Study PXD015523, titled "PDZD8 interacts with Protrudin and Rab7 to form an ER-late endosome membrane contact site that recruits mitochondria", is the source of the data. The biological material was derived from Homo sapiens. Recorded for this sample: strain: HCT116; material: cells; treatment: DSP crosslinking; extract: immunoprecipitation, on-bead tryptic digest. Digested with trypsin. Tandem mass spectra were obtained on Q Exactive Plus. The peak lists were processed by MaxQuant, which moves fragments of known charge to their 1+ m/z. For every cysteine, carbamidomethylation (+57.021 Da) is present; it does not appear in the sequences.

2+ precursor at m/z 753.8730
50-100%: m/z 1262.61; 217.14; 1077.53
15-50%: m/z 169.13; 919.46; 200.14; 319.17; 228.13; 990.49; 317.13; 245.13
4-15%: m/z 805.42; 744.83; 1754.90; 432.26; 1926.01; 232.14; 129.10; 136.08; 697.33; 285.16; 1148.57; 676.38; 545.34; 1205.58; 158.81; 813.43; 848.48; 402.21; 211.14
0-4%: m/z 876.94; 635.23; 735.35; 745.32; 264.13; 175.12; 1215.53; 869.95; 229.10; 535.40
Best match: IMGGASANEMLLSGR (0.99)
Mods: none | Calculated mass: 1505.7330 Da | Precursor error: -1.1 ppm | Intensity explained: 67% | Bonds covered: 14 of 14 | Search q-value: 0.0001 | Source protein: Chromodomain Y-like protein (CDYL, Q9Y232) | Protein positions: 493-507 | Observed mass: 1505.731 Da | Order taken from the database: none
Annotation:
y1: 175.12
a2: 217.14
y2: 232.14
b2: 245.13
int MGGA: 317.13
y3: 319.17
y4: 432.26
y5: 545.34
y6: 676.38
y14²⁺: 697.33
y7: 805.42
y8: 919.46
y9: 990.49
y10: 1077.53
y11: 1148.57
y12: 1205.58
y13: 1262.61